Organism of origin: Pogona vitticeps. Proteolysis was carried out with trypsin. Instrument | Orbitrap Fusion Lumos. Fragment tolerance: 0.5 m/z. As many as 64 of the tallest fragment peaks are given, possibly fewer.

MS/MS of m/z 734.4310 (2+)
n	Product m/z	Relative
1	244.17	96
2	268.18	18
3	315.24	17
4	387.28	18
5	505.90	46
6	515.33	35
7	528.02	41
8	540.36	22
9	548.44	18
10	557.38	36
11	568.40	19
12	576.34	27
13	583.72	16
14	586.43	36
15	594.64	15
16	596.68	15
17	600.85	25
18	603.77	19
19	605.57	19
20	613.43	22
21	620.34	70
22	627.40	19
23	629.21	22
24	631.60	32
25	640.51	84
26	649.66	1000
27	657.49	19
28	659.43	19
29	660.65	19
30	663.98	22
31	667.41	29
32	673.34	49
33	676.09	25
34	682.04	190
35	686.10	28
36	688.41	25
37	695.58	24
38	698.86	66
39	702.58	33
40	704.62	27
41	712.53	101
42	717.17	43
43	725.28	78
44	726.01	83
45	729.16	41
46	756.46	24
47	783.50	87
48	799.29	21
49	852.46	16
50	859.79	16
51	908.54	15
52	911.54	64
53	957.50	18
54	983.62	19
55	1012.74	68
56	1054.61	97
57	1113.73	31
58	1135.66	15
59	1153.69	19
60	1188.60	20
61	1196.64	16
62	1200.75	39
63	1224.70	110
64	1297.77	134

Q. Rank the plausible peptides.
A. AVPSTTKAPTKAAPK 99%

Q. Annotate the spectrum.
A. 244.17 -> y2; 315.24 -> y3; 600.85 -> y12^2; 640.51 -> y13-H2O^2; 649.66 -> y13^2; 667.41 -> b7-H2O; 698.86 -> y14^2; 712.53 -> y7; 756.46 -> b8; 783.50 -> y8; 911.54 -> y9; 1012.74 -> y10; 1054.61 -> a11; 1113.73 -> y11; 1135.66 -> b12-H2O; 1153.69 -> b12; 1200.75 -> y12; 1224.70 -> b13; 1297.77 -> y13

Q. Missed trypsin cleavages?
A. 2 found, after K7 and K11.

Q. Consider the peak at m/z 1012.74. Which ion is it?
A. Ion: y10. m/z: 1012.74. Corresponds to the last 10 residues (TKAPTKAAPK), charge 1+.

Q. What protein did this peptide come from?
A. Large ribosomal subunit protein eL24 (RPL24, A0A6J0T3J2), residues 125 to 139.

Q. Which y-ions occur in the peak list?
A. y2, y3, y7, y8, y9, y10, y11, y12, y13 and y14.